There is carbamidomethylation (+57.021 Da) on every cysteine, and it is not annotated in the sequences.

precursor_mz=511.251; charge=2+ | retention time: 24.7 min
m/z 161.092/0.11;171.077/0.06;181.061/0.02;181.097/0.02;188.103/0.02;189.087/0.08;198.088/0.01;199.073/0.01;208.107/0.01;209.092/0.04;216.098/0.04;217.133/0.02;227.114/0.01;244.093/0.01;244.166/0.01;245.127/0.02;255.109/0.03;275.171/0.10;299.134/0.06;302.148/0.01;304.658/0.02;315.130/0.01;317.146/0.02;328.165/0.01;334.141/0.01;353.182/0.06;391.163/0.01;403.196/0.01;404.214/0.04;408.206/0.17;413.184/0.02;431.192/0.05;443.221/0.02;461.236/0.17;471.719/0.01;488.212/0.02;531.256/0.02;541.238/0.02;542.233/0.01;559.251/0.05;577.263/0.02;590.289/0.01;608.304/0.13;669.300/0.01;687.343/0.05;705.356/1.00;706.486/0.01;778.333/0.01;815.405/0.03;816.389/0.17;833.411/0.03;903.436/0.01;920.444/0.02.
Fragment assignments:
275.171 y3+ +GAK
404.214 y4+ +E
461.236 y5+ +G
608.304 y6+ +F
304.658 y6++
705.356 y7+ +P
353.182 y7++
833.411 y8+ +Q
920.444 y9+ +S
189.087 b2+ +TS
317.146 b3+ +Q
443.221 y5-H2O+
590.289 y6-H2O+
687.343 y7-H2O+
815.405 y8-H2O+
816.389 y8-NH3+
408.206 y8-H2O++
171.077 b2-H2O+
299.134 b3-H2O+
161.092 a2+
188.103 internal-SQ-CO
198.088 internal-SQ-H2O
216.098 internal-SQ
217.133 internal-PF-CO
244.093 internal-GEG
245.127 internal-PF
302.148 internal-PFG
315.130 internal-GEGA
334.141 internal-FGE
391.163 internal-FGEG
431.192 internal-PFGE
488.212 internal-PFGEG
559.251 internal-PFGEGA
Top candidate: TSQPFGEGAK
Probability correct: 99%
Matched intensity: 89%; Bond coverage: 7 of 9; Source protein: Porin (aq_1862, O67714); Protein positions: 246-255; Taxon: Aquifex aeolicus; Neutral mass: 1020.487 Da; Residues whose order the peaks leave open: G8-K10

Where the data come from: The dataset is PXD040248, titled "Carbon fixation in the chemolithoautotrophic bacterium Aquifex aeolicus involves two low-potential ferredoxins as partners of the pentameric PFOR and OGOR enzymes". Material from Aquifex aeolicus was analysed. Experimental condition: strain: VF5; material: cells; medium: SME mineral medium with thiosulfate under H2/CO2; time: late exponential phase; extract: total protein extract (5% SDS), S-Trap digestion. Digestion enzyme: trypsin. The measurements used Q Exactive as the mass spectrometer and HCD for fragmentation.